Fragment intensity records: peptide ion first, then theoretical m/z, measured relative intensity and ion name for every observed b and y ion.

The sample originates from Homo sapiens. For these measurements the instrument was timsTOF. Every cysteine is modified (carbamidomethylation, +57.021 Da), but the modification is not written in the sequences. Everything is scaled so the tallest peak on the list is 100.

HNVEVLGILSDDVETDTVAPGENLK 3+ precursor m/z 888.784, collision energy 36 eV
351.18 7 b3
364.70 10 y7²⁺
374.24 9 y3
431.74 15 b8²⁺
464.76 10 y9²⁺
480.22 8 b4
488.28 24 b9²⁺
503.28 3 y4
531.80 27 b10²⁺
560.30 9 y5
572.80 11 y11²⁺
579.29 17 b5
637.32 10 y12²⁺
646.83 7 b12²⁺
657.36 100 y6
692.37 23 b6
696.36 11 b13²⁺
728.39 87 y7
744.36 5 y14²⁺
749.39 22 b7
760.88 13 b14²⁺
811.41 11 b15²⁺
827.46 17 y8
845.39 10 y16²⁺
862.48 51 b8
868.92 11 b16²⁺
901.94 6 y17²⁺
919.44 11 b17²⁺
928.51 25 y9
968.98 7 b18²⁺
975.56 13 b9
986.99 7 y19²⁺
1004.50 9 b19²⁺
1043.53 10 y20²⁺
1043.54 9 y10
1062.59 11 b10
1144.58 7 y11
1177.62 7 b11
1259.62 8 b24²⁺
1273.63 1 y12
1292.65 8 b12
1372.70 1 y13
1391.72 8 b13
1520.76 8 b14
1602.75 4 y15

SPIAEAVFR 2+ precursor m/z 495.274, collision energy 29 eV
185.09 6 b2
298.18 10 b3
322.19 8 y2
369.21 15 b4
421.26 13 y3
492.29 35 y4
498.26 5 b5
569.29 4 b6
621.34 48 y5
692.37 100 y6
805.46 40 y7
815.43 6 b8
902.51 4 y8

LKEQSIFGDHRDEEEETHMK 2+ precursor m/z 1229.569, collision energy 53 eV
516.26 90 y4
645.30 100 y5
774.35 76 y6
1018.52 85 b9
1032.43 96 y8
1440.62 54 y11
1555.75 84 b13

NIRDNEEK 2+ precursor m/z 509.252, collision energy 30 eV
276.16 100 y2
405.20 6 y3
499.26 68 b4
519.24 58 y4
613.31 52 b5
742.35 48 b6
790.37 14 y6
871.39 57 b7
903.45 35 y7

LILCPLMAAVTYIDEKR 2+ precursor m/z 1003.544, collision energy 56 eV
340.26 55 b3
432.26 86 y3
500.29 100 b4
597.34 57 b5
660.37 45 y5
710.43 62 b6
823.43 27 y6
841.47 41 b7
912.50 34 b8
924.48 47 y7
1023.55 8 y8
1094.58 64 y9
1165.62 79 y10
1296.66 46 y11
1506.80 24 y13

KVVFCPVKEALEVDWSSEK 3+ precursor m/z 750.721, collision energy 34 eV
327.24 12 b3
474.31 15 b4
479.78 26 b8²⁺
544.30 100 b9²⁺
546.76 2 y9²⁺
634.34 6 b5
636.30 7 y5
636.36 8 b11²⁺
700.88 16 b12²⁺
710.85 10 y12²⁺
731.39 16 b6
751.33 6 y6
807.93 6 b14²⁺
850.39 10 y7
962.46 3 y16²⁺
979.44 8 y8
1012.00 6 y17²⁺
1052.52 3 b18²⁺
1087.60 13 b9
1092.52 5 y9
1163.56 10 y10
1292.60 6 y11

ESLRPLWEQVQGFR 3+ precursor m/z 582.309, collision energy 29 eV
322.19 38 y2
379.21 49 y3
486.27 38 b4
507.27 93 y4
583.32 26 b5
606.34 100 y5
619.83 58 b10²⁺
630.33 56 y10²⁺
696.40 43 b6
708.38 63 y11²⁺
734.39 71 y6
764.92 42 y12²⁺
863.44 26 y7
882.48 33 b7
1011.53 38 b8
1139.58 11 b9
1162.60 24 y9

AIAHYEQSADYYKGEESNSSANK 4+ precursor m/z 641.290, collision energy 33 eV
332.19 51 y3
343.17 71 b6²⁺
393.22 32 b4
419.22 28 y4
506.26 70 y5
556.29 37 b5
575.77 48 y11²⁺
620.30 41 y6
657.30 15 y12²⁺
685.33 37 b6
707.33 73 y7
738.83 65 y13²⁺
796.35 100 y14²⁺
813.39 22 b7
831.87 90 y15²⁺
836.37 29 y8
875.38 40 y16²⁺
900.42 39 b8
928.41 54 b16²⁺
965.42 84 y9
1022.44 39 y10
1086.49 41 b10
1151.50 15 b21²⁺

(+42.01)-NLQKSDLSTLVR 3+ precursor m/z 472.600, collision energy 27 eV
421.22 100 b7²⁺
488.32 53 y4
575.35 71 y5
613.33 55 b5
803.46 60 y7
841.44 54 b7
928.47 15 b8

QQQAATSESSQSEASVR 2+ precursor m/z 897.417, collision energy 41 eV
257.12 83 b2
361.22 52 y3
385.18 65 b3
432.26 94 y4
456.22 59 b4
527.26 42 b5
561.30 100 y5
628.30 50 b6
648.33 69 y6
715.34 89 b7
776.39 65 y7
844.38 38 b8
863.42 39 y8
931.41 25 b9
950.45 70 y9
1018.44 84 b10
1079.50 16 y10
1166.53 60 y11
1267.58 30 y12
1338.61 74 y13
1362.58 37 b13
1409.65 44 y14